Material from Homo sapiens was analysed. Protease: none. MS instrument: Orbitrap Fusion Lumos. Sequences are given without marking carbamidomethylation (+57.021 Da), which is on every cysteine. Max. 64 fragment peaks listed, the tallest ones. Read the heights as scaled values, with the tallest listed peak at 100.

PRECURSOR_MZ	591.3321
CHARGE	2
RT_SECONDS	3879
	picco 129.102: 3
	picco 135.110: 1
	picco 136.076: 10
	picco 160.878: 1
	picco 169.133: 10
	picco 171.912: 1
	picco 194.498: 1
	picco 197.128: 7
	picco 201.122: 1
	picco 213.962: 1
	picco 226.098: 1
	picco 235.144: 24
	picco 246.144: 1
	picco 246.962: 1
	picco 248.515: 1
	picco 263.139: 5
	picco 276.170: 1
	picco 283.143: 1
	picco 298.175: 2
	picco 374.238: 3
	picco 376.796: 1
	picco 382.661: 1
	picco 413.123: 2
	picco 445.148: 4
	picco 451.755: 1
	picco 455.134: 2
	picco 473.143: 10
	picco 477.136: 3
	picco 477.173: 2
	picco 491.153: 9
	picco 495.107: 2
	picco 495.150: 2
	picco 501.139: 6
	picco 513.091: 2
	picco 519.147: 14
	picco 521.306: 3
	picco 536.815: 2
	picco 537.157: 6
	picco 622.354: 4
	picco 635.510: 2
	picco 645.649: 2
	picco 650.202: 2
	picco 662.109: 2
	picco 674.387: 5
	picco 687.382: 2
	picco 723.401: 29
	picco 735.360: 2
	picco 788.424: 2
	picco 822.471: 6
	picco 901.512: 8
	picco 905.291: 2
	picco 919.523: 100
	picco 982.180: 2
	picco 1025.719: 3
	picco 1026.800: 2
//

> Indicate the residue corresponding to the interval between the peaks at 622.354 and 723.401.
The distance between the peaks is 101.047, which fits the residue mass of threonine (T), 101.048.

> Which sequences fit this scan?
YVPVTTFKNL
Conf.: 0.99

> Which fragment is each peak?
246.144 y2
374.238 y3
521.306 y4
622.354 y5
723.401 y6
822.471 y7
919.523 y8
263.139 b2
901.512 y8-18
451.755 y8-17(2+)
235.144 a2
169.133 internal VP-28
197.128 internal VP
201.122 internal VT
276.170 internal FK
298.175 internal PVT
674.387 internal PVTTFK
136.076 immonium Y

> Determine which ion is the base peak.
m/z 919.523 is y8: the last 8 residues (PVTTFKNL), charge 1+.

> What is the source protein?
Large ribosomal subunit protein eL31 (RPL31, P62899), residues 108 to 117.

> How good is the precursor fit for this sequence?
Theoretical m/z = 591.3319, thus error = +0.4 ppm.

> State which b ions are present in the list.
b2.